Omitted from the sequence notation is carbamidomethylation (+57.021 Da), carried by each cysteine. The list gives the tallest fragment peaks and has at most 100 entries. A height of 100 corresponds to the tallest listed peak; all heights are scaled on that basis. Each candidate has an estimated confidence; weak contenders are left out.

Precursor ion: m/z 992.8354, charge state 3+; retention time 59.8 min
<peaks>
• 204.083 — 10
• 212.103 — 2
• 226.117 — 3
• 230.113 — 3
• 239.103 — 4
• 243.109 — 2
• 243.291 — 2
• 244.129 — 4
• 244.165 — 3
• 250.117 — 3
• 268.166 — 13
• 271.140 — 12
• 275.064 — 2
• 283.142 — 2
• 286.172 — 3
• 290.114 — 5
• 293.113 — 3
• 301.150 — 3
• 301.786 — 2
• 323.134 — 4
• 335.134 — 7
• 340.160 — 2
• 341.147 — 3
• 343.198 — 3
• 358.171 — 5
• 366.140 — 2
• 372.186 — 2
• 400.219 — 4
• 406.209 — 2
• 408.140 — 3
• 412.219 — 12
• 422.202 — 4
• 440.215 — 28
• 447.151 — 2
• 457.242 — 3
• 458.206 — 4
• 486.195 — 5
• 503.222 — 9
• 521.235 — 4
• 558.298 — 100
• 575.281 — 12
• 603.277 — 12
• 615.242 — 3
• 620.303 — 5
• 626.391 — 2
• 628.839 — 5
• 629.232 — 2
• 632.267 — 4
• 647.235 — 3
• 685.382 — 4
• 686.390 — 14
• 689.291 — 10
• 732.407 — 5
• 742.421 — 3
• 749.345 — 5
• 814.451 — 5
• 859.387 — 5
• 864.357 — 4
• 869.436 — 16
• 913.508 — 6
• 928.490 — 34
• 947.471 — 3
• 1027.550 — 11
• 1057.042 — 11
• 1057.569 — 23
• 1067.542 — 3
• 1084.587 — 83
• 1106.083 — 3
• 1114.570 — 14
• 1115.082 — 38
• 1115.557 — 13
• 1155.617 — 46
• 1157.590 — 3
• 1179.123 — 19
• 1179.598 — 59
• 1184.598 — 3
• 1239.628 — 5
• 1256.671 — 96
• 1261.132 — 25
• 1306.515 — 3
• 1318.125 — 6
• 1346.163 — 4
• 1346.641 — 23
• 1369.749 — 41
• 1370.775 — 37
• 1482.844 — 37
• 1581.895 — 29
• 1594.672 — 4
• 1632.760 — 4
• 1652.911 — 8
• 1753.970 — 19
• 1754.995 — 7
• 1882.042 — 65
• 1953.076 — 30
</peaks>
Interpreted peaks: 558.298: y5; 686.390: y6; 814.451: y7; 928.490: y8; 1027.550: y9; 1084.587: y10; 1155.617: y11; 1256.671: y12; 628.839: y12++; 1369.749: y13; 685.382: y13++; 1482.844: y14; 1581.895: y15; 1753.970: y17; 1882.042: y19; 1953.076: y20; 1057.042: y21++; 1114.570: y22++; 1346.163: y26++; 286.172: b3; 343.198: b4; 457.242: b5; 620.303: b6; 749.345: b7; 864.357: b8; 271.140: y5-NH3++; 1067.542: y10-NH3; 1239.628: y12-NH3; 1106.083: y22-NH3++; 268.166: b3-H2O; 440.215: b5-NH3; 603.277: b6-NH3; 1306.515: b13-H2O; 212.103: internal QT-H2O; 226.117: internal SVG-H2O; 230.113: internal QT; 243.109: internal NQ; 244.129: internal SVG; 293.113: internal YE; 301.150: internal AGAT; 335.134: internal GNY; 358.171: internal SVGN; 408.140: internal YED
Candidate: VSVGNYEDCAGATAVIITAGVNQKPGQTR
Assignment confidence: very high
Modifications: only the fixed ones
Chemical formula: C125H206N38O44S
Calculated monoisotopic mass: 2975.4771 Da
Mass error: +2.4 ppm
Intensity explained: 64%
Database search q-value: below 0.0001
From protein: L-lactate dehydrogenase (SMACR_01412, A0A8S8ZVU1)
Location: 70-98
Neutral mass: 2975.484 Da
Order not shown by the fragments: V1-V3, G11-A12, T13-A14, P25-R29

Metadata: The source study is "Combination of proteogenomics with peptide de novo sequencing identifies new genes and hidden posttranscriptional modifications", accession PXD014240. Source organism: Sordaria macrospora. The sample: strain: R19027 (wild type); genotype: wild type; genome: PRJNA391581; material: mycelium; time: 7 days; medium: BMM liquid medium; method: trypsin digestion, pH 8. The proteins were cleaved with trypsin.